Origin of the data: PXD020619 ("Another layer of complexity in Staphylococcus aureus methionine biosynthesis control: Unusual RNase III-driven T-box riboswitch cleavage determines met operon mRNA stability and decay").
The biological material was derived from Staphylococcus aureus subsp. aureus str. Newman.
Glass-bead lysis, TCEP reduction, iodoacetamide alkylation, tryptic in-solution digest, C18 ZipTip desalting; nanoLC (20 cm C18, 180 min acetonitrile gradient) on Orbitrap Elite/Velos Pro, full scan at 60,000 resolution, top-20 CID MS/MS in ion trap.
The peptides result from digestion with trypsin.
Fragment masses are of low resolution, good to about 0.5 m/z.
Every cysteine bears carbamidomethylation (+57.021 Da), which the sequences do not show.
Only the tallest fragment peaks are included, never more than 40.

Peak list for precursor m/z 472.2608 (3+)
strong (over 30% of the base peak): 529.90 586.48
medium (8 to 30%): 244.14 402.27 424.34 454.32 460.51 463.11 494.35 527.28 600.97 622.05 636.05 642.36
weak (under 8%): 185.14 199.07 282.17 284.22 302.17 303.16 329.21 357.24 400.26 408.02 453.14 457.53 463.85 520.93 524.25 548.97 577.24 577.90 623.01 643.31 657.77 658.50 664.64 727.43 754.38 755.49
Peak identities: [(494.35, "y8^2"), (529.90, "y9^2"), (586.48, "y10^2"), (636.05, "y11^2"), (424.34, "y11^3"), (664.64, "y12^2"), (244.14, "b3"), (357.24, "b4"), (622.05, "b12-18^2")]
ID: SGVIATSAHWLHK[+8.0142] (confidence 50%) / SGVIATSAHWIHK[+8.0142] (confidence 50%)
The I/L forms fit the peaks equally well.